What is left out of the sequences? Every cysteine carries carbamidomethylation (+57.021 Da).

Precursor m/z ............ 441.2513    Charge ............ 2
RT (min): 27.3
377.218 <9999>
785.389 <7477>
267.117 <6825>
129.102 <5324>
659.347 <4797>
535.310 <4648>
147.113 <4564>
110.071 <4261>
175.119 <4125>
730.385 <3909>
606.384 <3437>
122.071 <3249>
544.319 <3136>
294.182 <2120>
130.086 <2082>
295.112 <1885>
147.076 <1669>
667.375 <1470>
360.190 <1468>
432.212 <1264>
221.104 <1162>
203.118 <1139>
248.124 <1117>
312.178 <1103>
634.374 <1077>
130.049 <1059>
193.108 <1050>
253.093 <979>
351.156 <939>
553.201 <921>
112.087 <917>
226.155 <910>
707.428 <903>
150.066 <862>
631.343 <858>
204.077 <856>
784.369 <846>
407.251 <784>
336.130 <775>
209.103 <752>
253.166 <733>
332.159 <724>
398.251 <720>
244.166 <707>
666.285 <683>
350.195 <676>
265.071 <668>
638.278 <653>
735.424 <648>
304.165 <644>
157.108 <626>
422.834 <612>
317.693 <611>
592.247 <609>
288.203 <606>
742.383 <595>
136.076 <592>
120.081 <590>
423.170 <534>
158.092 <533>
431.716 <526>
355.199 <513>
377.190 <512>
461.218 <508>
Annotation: no assignments
Call: no peptide assigned

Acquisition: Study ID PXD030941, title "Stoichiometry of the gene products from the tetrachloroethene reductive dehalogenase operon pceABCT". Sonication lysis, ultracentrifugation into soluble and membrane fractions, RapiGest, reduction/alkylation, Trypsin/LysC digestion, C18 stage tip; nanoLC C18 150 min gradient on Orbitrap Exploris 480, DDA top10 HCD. The digestion used trypsin. Recorded on Orbitrap Exploris 480.